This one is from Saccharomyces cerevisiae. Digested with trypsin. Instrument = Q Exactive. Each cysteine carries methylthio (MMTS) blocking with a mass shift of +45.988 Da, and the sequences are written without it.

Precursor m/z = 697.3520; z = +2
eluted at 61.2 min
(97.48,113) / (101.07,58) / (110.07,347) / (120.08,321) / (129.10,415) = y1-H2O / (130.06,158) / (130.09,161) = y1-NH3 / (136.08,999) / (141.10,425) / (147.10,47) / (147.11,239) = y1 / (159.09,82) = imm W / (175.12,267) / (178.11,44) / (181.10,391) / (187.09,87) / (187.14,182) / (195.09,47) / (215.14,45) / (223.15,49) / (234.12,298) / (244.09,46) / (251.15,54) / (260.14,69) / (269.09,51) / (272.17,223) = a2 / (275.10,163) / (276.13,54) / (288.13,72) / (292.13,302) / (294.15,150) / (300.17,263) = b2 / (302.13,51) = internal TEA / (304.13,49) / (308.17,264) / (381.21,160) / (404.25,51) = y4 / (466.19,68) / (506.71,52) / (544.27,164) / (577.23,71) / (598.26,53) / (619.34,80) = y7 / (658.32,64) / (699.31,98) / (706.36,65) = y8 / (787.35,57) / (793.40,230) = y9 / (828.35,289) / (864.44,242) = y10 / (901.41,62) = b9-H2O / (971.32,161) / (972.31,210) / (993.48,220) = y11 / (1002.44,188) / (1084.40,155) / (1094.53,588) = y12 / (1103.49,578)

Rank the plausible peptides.
IWTEASSSGAGTVK
Confidence: secure
Lower-ranked matches: n/a
Further peaks fit a co-eluting peptide: YQTTNENYSFK [z=2] - 292.13 b2, 381.21 y3, 544.27 y4, 658.32 y5, 1002.44 y8, 1103.49 y9